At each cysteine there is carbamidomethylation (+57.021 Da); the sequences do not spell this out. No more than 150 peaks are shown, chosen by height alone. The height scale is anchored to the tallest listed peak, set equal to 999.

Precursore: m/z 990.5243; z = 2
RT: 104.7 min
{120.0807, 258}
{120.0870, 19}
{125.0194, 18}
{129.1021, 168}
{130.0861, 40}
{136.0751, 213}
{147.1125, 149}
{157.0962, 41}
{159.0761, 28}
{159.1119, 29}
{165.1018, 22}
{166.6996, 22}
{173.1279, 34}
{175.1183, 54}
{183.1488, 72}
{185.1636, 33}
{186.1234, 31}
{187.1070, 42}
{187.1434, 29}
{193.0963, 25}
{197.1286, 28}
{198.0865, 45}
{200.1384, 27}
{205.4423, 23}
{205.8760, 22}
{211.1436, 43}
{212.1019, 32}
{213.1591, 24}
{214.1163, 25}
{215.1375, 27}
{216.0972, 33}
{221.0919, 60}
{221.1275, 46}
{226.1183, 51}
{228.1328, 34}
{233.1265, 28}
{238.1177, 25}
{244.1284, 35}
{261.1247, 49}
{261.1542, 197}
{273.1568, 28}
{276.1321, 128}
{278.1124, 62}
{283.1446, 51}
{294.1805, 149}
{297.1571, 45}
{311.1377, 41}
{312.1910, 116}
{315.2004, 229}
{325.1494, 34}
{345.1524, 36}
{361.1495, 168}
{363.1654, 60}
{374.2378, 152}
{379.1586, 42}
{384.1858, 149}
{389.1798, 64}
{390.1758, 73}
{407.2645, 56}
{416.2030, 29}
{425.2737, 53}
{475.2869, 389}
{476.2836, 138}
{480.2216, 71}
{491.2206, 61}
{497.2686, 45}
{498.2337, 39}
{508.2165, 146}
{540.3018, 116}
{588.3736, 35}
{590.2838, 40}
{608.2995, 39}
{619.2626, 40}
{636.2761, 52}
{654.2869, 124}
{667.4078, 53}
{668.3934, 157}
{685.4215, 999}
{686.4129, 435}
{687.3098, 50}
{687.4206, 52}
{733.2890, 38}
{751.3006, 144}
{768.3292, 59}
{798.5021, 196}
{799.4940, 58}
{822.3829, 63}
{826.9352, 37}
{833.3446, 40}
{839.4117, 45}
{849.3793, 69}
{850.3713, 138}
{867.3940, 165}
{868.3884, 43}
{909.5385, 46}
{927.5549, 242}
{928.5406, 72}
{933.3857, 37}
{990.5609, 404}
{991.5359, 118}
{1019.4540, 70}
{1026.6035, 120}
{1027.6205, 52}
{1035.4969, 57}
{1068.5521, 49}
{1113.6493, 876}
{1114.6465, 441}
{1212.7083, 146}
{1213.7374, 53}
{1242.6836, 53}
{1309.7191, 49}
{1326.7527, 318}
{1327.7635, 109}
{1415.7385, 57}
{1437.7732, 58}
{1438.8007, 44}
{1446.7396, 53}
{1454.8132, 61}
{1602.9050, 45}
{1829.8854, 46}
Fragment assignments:
m/z 120.0807: immonium F
m/z 129.1021: y1-18
m/z 130.0861: y1-17
m/z 136.0751: immonium Y
m/z 147.1125: y1
m/z 159.0761: internal-GT
m/z 159.1119: internal-VS-28
m/z 183.1488: internal-LP-28
m/z 186.1234: internal-NV-28
m/z 187.1070: internal-VS
m/z 187.1434: internal-IT-28
m/z 193.0963: a2
m/z 197.1286: internal-IT-18
m/z 198.0865: internal-GGT-18
m/z 200.1384: internal-LN-28
m/z 211.1436: internal-LP
m/z 214.1163: internal-NV
m/z 215.1375: internal-IT
m/z 216.0972: internal-GGT
m/z 221.0919: b2
m/z 228.1328: internal-LN
m/z 244.1284: y2-17
m/z 261.1542: y2
m/z 276.1321: internal-FQ
m/z 278.1124: b3
m/z 294.1805: internal-PIT-18
m/z 312.1910: internal-PIT
m/z 361.1495: b4-18
m/z 363.1654: internal-GGTF
m/z 374.2378: y3
m/z 379.1586: b4
m/z 390.1758: internal-FQN
m/z 425.2737: internal-LPIT
m/z 475.2869: y4
m/z 491.2206: internal-TFQN
m/z 508.2165: b5-18
m/z 588.3736: y5
m/z 636.2761: b6-18
m/z 654.2869: b6
m/z 667.4078: y6-18
m/z 668.3934: y6-17
m/z 685.4215: y6
m/z 751.3006: b7-17
m/z 768.3292: b7
m/z 798.5021: y7
m/z 849.3793: b8-18
m/z 850.3713: b8-17
m/z 867.3940: b8
m/z 909.5385: y8-18
m/z 927.5549: y8
m/z 1026.6035: y9
m/z 1035.4969: b10-18
m/z 1113.6493: y10
m/z 1114.6465: y10 isotope
m/z 1212.7083: y11
m/z 1309.7191: y12-17
m/z 1326.7527: y12
m/z 1327.7635: y12 isotope
m/z 1437.7732: y13-17
m/z 1454.8132: y13
Candidates: {"YGGTFQNVSVQ(deam)LPITLNK": 0.99}
Modified residues: deamidation on Q11
Explained intensity: 67%
Species: Homo sapiens
Observed mass: 1979.034 Da

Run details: Material from Homo sapiens was analysed. Sample details: run type: fraction series; strain: HEK293; material: cells; dose: 1 mg peptide; fraction: 06. The protease here was trypsin. The technique used to fragment the peptides was HCD.